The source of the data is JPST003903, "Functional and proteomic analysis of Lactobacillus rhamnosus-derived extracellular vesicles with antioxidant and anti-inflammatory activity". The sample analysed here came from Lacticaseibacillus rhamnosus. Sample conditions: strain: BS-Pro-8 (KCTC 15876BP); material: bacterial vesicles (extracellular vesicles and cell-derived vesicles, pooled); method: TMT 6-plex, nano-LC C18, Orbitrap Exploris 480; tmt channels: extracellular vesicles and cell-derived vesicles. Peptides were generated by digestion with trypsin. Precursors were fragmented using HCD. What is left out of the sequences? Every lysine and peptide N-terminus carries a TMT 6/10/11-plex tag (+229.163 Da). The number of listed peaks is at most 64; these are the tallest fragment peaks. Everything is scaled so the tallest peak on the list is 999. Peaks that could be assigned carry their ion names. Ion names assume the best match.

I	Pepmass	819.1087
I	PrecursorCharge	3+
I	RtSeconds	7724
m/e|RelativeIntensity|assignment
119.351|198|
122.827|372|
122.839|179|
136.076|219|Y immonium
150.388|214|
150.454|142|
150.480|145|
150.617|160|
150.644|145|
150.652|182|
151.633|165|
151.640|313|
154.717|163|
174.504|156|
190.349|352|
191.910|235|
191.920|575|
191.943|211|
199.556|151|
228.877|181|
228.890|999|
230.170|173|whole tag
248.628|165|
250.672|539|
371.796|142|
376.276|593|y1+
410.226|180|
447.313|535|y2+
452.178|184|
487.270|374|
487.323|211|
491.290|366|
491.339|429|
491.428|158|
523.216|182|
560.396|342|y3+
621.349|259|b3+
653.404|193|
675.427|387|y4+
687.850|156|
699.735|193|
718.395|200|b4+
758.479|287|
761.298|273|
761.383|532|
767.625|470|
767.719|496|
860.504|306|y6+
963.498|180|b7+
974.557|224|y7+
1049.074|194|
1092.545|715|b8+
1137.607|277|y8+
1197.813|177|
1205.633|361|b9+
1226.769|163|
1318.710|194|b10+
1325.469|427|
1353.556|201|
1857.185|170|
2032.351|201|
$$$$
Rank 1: LYDPTSGEILYNGQDIAK
Match confidence: 99%
Formula: C105[13C]8H177N23[15N]2O35; Matched intensity: 29%; Bonds covered: 12 of 17; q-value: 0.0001; Observed mass: 2454.304 Da